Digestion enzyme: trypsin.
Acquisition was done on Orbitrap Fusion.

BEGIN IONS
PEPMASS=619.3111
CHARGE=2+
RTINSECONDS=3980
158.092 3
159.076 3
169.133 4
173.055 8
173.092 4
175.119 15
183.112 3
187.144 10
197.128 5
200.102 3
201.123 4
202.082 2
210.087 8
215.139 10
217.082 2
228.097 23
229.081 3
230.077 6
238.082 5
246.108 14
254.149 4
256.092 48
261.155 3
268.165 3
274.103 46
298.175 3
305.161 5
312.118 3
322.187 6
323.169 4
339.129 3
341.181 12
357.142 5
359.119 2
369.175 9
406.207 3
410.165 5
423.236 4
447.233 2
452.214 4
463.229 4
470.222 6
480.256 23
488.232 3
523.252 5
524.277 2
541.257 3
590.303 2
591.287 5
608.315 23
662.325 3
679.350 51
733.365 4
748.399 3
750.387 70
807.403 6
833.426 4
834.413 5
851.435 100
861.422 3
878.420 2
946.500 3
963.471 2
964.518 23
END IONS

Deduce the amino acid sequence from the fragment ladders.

At charge 2+, a precursor m/z of 619.3111 gives a neutral mass of 1236.608 Da.

y ions in order from the C-terminus, measured from water plus a proton (19.018):
y1 175.119: +156.101 = R
y2 322.187: +147.068 = F
y3 423.236: +101.049 = T
y4 480.256: +57.020 = G
y5 608.315: +128.059 = Q
y6 679.350: +71.035 = A
y7 750.387: +71.037 = A
y8 851.435: +101.048 = T
y9 964.518: +113.083 = L/I
Last y ion to whole peptide (MH+): 273.10 = perhaps C(+57.02) + L/I, or S + W (order unknown)

b ladder, read from the N-terminal end, beginning with a proton (1.007):
b2 173.055: +172.048 = perhaps D + G (order unknown)
b3 274.103: +101.048 = T
b5 488.232: +214.129 = perhaps L/I + T (order unknown)

Partial sequence: <172.048>TLTAAQGTFR. L = Leu or Ile.

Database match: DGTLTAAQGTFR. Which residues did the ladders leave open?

DG accounts for the 172.048 gap (calc. 172.048).
Its calculated mass is 1236.610 Da, and the precursor gives 1236.608.

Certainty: 99%
Assignments: 175.119 is y1+; 322.187 is y2+; 423.236 is y3+; 480.256 is y4+; 608.315 is y5+; 679.350 is y6+; 750.387 is y7+; 851.435 is y8+; 964.518 is y9+; 173.055 is b2+; 274.103 is b3+; 488.232 is b5+; 158.092 is y1-NH3+; 305.161 is y2-NH3+; 406.207 is y3-NH3+; 463.229 is y4-NH3+; 590.303 is y5-H2O+; 591.287 is y5-NH3+; 662.325 is y6-NH3+; 733.365 is y7-NH3+; 833.426 is y8-H2O+; 834.413 is y8-NH3+; 946.500 is y9-H2O+; 524.277 is y10-H2O++; 256.092 is b3-H2O+; 369.175 is b4-H2O+; 470.222 is b5-H2O+; 541.257 is b6-H2O+; 246.108 is a3+; 159.076 is int(GT); 173.092 is int(TA); 187.144 is int(TL-CO); 197.128 is int(TL-H2O); 200.102 is int(AQ); 215.139 is int(TL)